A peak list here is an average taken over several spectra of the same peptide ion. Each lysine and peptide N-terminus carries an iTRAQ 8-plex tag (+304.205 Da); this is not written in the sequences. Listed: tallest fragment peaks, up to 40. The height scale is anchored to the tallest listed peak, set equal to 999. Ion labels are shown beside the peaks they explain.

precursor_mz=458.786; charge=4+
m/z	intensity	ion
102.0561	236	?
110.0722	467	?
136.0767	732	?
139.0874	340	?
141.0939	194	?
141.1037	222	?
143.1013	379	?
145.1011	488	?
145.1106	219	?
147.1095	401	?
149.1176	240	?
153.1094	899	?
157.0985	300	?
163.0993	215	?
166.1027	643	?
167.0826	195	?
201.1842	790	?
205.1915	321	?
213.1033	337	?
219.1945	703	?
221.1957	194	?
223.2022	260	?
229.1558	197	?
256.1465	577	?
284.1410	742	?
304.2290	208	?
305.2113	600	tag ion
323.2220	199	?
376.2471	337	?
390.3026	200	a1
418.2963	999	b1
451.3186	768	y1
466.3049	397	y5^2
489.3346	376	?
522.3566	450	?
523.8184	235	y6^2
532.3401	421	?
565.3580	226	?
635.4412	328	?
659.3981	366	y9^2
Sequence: LPSALDNRPLK
How sure: very high
Modifications: only the fixed ones; Elemental formula: C68[13C]14H142N22[15N]2O22; Calculated mass: 1831.1141 Da; Bond coverage: 5 of 10; Order taken from the database: S3-L5, N7-L10

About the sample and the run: The sample is from Escherichia coli. Fragmented using HCD.